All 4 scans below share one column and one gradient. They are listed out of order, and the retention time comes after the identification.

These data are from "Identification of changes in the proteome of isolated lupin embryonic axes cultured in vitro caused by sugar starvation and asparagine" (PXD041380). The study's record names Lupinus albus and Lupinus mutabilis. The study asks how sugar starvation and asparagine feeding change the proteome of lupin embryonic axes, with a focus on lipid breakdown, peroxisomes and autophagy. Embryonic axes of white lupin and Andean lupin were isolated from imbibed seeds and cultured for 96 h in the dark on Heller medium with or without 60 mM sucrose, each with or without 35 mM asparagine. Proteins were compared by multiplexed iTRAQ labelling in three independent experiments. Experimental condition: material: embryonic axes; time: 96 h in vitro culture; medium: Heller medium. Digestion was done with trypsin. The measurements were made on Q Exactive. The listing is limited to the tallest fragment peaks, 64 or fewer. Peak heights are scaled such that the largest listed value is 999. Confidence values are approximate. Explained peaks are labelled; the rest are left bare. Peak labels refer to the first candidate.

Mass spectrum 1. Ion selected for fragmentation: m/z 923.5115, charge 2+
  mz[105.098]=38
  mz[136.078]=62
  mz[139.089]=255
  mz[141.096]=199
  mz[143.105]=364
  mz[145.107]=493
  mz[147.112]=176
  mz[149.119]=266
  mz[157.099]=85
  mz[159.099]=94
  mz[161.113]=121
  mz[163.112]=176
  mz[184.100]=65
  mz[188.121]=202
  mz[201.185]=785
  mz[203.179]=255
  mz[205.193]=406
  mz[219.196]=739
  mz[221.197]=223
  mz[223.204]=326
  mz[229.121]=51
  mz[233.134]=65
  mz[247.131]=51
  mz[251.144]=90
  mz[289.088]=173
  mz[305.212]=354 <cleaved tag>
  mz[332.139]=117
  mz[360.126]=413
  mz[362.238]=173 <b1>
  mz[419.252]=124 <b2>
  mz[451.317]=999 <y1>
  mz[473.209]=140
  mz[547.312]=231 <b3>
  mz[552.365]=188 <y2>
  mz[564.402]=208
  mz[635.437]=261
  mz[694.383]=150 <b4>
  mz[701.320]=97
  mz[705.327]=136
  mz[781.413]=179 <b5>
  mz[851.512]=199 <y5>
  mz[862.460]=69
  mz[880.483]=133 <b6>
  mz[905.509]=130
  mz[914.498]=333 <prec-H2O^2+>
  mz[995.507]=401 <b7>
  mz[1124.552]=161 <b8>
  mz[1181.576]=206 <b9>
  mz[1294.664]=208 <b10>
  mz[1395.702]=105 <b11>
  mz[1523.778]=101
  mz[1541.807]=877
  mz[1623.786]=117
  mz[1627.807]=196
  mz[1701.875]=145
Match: (+304.21)-GGQFSVDEGITK(+304.21) [99%]
Elution time: 62.0 minutes

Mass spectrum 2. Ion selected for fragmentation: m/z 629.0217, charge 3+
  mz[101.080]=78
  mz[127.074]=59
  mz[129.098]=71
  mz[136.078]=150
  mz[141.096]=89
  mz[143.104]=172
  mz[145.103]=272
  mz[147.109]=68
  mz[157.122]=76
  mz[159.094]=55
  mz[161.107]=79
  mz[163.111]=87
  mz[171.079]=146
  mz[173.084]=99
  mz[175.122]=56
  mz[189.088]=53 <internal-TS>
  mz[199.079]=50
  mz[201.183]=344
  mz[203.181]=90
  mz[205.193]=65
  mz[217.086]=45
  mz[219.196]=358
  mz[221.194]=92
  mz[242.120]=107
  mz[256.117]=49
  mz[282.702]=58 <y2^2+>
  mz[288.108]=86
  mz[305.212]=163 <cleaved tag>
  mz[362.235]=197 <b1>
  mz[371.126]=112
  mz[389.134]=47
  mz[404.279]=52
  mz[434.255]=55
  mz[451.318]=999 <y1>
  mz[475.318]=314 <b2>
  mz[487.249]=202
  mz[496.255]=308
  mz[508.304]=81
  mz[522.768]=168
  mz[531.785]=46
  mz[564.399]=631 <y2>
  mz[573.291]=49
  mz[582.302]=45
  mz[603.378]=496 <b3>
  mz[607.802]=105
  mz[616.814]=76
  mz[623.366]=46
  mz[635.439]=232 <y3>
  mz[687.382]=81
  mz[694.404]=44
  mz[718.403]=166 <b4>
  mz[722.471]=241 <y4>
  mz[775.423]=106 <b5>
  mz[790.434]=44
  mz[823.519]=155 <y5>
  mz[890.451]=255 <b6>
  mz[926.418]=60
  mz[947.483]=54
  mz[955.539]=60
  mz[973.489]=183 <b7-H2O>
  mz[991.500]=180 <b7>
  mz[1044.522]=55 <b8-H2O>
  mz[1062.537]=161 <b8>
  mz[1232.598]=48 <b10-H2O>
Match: (+304.21)-GLQN(+0.98)GDTATSAIK(+304.21) [99%]
Elution time: 48.6 minutes

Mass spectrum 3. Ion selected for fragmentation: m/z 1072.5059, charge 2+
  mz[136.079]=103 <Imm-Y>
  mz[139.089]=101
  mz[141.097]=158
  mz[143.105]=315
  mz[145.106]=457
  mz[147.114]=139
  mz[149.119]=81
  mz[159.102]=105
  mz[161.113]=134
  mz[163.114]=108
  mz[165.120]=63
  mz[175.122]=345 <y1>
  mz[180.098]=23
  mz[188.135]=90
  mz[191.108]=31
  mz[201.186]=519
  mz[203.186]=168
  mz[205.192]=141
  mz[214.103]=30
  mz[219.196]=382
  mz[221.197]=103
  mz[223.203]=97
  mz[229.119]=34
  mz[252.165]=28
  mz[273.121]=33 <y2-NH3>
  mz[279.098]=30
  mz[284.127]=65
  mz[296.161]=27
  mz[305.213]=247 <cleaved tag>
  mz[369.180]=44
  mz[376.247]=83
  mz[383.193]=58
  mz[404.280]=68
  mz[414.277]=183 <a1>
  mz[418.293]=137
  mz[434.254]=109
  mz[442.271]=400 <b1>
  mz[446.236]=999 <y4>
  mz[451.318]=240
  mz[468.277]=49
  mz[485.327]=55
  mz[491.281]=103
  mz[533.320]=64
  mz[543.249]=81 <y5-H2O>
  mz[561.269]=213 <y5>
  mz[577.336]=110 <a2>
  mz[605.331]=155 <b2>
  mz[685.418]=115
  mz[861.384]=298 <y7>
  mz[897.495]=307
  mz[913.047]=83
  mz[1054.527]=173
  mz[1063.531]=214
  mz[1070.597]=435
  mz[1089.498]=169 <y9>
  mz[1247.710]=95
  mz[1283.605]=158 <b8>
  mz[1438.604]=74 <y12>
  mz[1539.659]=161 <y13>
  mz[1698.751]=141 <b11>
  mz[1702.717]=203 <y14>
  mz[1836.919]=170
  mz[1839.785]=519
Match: (+304.21)-HYTAYDLDNWN(+0.98)GVDR [99%]
Elution time: 77.3 minutes

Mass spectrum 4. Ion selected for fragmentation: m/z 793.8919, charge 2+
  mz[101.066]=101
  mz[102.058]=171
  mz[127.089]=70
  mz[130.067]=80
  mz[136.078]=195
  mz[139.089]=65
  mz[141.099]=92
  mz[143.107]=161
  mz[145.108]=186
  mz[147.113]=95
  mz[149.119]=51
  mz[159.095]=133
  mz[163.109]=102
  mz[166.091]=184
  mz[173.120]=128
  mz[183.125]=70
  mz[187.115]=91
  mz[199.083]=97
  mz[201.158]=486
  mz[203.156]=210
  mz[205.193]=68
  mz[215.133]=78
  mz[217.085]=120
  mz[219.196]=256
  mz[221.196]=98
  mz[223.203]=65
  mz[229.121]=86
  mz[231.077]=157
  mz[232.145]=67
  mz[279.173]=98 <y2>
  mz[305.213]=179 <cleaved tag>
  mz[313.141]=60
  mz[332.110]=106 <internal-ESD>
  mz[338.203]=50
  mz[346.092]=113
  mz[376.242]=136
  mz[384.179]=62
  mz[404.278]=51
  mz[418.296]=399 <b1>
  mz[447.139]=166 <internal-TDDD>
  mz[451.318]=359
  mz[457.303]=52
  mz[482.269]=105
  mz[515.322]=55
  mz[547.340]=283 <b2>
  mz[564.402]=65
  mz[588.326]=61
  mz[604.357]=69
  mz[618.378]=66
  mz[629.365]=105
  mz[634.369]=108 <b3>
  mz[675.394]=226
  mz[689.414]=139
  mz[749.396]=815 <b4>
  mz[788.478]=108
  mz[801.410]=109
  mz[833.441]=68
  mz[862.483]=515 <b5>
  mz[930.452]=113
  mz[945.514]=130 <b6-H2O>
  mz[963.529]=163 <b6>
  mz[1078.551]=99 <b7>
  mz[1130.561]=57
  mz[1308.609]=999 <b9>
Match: (+304.21)-LESDLTDDDLF [99%]
Elution time: 140.2 minutes